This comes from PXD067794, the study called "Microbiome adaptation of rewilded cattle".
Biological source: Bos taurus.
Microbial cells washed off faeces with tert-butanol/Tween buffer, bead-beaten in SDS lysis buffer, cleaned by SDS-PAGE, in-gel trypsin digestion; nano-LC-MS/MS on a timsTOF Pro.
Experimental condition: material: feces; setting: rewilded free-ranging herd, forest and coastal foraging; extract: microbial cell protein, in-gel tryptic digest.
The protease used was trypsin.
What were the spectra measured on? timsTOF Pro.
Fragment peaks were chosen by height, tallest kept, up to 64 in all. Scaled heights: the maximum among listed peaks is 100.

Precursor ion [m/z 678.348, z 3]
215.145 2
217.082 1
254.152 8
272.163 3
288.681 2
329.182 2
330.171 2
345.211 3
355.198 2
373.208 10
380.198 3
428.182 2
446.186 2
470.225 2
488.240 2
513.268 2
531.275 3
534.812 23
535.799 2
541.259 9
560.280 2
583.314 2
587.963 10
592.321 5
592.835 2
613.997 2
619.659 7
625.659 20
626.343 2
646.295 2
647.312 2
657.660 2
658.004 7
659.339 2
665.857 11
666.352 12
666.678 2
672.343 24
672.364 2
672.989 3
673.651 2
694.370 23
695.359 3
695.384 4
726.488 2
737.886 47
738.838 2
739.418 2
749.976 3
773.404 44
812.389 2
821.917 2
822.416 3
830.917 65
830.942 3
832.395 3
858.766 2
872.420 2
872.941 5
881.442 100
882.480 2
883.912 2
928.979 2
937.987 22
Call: GTITDASGFDPLRDAEVLR - confident, 99%
Chemical formula: C87H141N25O31
Calculated mass: 2032.0225 Da
Backbone bonds with an ion: 10 of 18
Residues whose order the peaks leave open: P11-R19
Peak labels:
215.145 2 ?
217.082 1 int(TD)
254.152 8 b3-H2O
272.163 3 b3
288.681 2 ?
329.182 2 ?
330.171 2 ?
345.211 3 a4
355.198 2 b4-H2O
373.208 10 b4
380.198 3 ?
428.182 2 ?
446.186 2 ?
470.225 2 b5-H2O
488.240 2 b5
513.268 2 ?
531.275 3 ?
534.812 23 y9(2+)
535.799 2 ?
541.259 9 b6-H2O
560.280 2 ?
583.314 2 y10-H2O(2+)
587.963 10 y16(3+)
592.321 5 y10(2+)
592.835 2 ?
613.997 2 ?
619.659 7 ?
625.659 20 y17(3+)
626.343 2 ?
646.295 2 ?
647.312 2 ?
657.660 2 ?
658.004 7 ?
659.339 2 y18(3+)
665.857 11 y11(2+)
666.352 12 ?
666.678 2 ?
672.343 24 p-H2O(3+)
672.364 2 ?
672.989 3 ?
673.651 2 ?
694.370 23 y12(2+)
695.359 3 ?
695.384 4 ?
726.488 2 ?
737.886 47 y13(2+)
738.838 2 ?
739.418 2 ?
749.976 3 ?
773.404 44 y14(2+)
812.389 2 ?
821.917 2 y15-H2O(2+)
822.416 3 y15-H2O(2+) M+1
830.917 65 y15(2+)
830.942 3 ?
832.395 3 ?
858.766 2 ?
872.420 2 ?
872.941 5 ?
881.442 100 y16(2+)
882.480 2 ?
883.912 2 ?
928.979 2 y17-H2O(2+)
937.987 22 y17(2+)